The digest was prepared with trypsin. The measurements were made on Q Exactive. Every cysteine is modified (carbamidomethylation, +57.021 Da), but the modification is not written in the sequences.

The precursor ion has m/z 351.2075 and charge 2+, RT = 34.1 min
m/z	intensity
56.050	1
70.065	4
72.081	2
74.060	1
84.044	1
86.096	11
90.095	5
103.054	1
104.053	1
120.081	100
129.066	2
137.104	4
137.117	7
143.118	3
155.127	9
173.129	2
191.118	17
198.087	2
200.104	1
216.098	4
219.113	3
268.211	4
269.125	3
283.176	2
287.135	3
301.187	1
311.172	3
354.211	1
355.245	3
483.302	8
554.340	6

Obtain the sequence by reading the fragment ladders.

With a charge of 2+, the precursor at m/z 351.2075 amounts to 700.400 Da as a neutral molecule.

y series read C-terminus first; origin at water plus a proton (19.018):
y1 155.127: +136.109 = K(+8.01)
y2 268.211: +113.084 = L/I
y3 355.245: +87.034 = S
y? 483.302: +128.057 = maybe Q, or A + G; order not shown
y? 554.340: +71.038 = A
Delta (MH+ - last y): 147.07 = F

The steps fix FA[gap 128.057]SLK[Label:13C(6)15N(2)], where a mass stands for residues that they leave open. L = Leu or Ile.

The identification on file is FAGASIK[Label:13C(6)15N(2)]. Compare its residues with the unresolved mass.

GA weighs 128.059, for the gap of 128.057.
The peptide's calculated mass is 700.400 Da.

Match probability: 99%
Interpreted peaks: 86.096 is immonium L/I, 120.081 is immonium F, 129.066 is internal-AG, 137.117 is y(1)-H2O, 155.127 is y(1), 191.118 is a(2), 198.087 is internal-GAS-H2O, 200.104 is internal-AGA, 216.098 is internal-GAS, 219.113 is b(2), 268.211 is y(2), 287.135 is internal-AGAS, 355.245 is y(3), 483.302 is y(5), 554.340 is y(6)